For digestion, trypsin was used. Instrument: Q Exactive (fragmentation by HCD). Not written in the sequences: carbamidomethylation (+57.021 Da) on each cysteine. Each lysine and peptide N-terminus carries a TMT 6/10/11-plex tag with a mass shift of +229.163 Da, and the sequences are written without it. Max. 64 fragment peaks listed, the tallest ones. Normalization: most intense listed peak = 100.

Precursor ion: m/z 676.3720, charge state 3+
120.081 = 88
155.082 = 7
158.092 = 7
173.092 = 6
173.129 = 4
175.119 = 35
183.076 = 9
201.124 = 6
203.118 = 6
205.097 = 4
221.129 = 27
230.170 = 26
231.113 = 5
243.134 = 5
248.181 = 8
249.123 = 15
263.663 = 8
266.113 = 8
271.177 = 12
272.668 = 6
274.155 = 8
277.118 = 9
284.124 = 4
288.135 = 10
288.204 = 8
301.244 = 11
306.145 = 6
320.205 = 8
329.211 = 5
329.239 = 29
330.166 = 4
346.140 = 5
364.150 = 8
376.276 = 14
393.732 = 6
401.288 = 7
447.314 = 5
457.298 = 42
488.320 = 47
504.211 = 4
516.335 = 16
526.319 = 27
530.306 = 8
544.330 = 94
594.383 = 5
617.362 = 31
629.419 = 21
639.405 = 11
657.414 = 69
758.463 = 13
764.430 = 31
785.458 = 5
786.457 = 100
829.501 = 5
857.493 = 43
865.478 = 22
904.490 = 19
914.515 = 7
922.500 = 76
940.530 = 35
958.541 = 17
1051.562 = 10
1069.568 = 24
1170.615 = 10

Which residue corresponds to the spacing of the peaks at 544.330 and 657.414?
The separation is 113.084, consistent with leucine or isoleucine (L/I) at residue mass 113.084.

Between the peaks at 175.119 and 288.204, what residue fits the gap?
With a residue mass of 113.084, leucine or isoleucine (L/I) matches the gap of 113.085.

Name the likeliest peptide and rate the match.
VQSLQ(+0.98)ATFGTFESILR
Confidence: 99%

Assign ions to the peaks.
- 120.081: imm(F)
- 155.082: internal AT-H2O
- 158.092: y1-NH3+
- 173.092: internal AT
- 173.129: internal SL-CO
- 175.119: y1+
- 201.124: internal SL
- 205.097: internal FG
- 221.129: internal TF-CO
- 230.170: cleaved tag
- 231.113: internal TF-H2O
- 243.134: internal LQ(+0.98)
- 249.123: internal TF
- 271.177: y2-NH3+
- 277.118: internal FE
- 288.135: internal TFG-H2O
- 288.204: y2+
- 301.244: a1+
- 306.145: internal TFG
- 329.239: b1+
- 330.166: internal SLQ(+0.98)
- 346.140: internal FES-H2O
- 364.150: internal FES
- 401.288: y3+
- 457.298: b2+
- 488.320: y4+
- 516.335: a3+
- 526.319: b3-H2O+
- 544.330: b3+
- 617.362: y5+
- 629.419: a4+
- 639.405: b4-H2O+
- 657.414: b4+
- 758.463: a5+
- 764.430: y6+
- 786.457: b5+
- 829.501: a6+
- 857.493: b6+
- 865.478: y7+
- 904.490: y8-H2O+
- 922.500: y8+
- 940.530: b7-H2O+
- 958.541: b7+
- 1051.562: y9-H2O+
- 1069.568: y9+
- 1170.615: y10+

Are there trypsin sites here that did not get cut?
No, none.

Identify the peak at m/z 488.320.
m/z 488.320 is assigned as y4+, that is, the last 4 residues (SILR), charge 1+.

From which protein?
Cytoskeleton-associated protein 4 (CKAP4, Q07065), residues 162 to 177.

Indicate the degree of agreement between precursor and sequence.
Computed m/z 676.3719, giving +0.2 ppm error.